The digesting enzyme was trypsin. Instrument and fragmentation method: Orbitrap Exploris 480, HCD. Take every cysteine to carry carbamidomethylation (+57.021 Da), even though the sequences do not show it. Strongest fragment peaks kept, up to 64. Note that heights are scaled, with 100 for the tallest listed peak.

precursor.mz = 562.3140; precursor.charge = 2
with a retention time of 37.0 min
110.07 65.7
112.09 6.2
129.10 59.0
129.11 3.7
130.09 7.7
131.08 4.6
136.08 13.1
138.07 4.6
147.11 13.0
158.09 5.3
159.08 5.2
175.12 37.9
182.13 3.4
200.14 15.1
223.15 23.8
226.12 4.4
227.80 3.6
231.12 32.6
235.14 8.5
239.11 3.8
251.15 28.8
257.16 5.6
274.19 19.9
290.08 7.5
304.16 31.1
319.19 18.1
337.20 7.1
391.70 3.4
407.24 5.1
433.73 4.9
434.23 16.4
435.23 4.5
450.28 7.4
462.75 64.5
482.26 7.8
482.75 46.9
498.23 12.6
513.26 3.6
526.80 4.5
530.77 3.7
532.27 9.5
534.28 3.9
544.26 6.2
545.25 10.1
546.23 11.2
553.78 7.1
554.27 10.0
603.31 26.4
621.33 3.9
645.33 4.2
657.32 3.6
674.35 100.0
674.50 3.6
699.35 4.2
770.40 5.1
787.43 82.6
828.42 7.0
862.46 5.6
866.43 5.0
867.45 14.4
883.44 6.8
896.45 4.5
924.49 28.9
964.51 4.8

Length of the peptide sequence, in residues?
10 amino acid residues.

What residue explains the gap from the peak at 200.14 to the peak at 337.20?
The gap comes to 137.06. The residue that fits is histidine (H), residue mass 137.06.

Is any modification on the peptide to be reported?
No modification to report.

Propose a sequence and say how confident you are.
AKHLAAVEER, 99%

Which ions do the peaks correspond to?
m/z 110.07: immonium H
m/z 112.09: immonium R-NH3
m/z 129.11: immonium R
m/z 158.09: y1-NH3+
m/z 175.12: y1+
m/z 182.13: b2-H2O+
m/z 200.14: b2+
m/z 223.15: HL-CO internal
m/z 251.15: HL internal
m/z 304.16: y2+
m/z 319.19: b3-H2O+
m/z 337.20: b3+
m/z 450.28: b4+
m/z 462.75: y8++
m/z 526.80: y9++
m/z 532.27: y4+
m/z 603.31: y5+
m/z 657.32: y6-NH3+
m/z 674.35: y6+
m/z 770.40: y7-NH3+
m/z 787.43: y7+
m/z 924.49: y8+

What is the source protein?
SWI/SNF complex subunit SMARCC1 (Smarcc1, P97496), residues 880 to 889 (not unique: other genes encoding it, 1).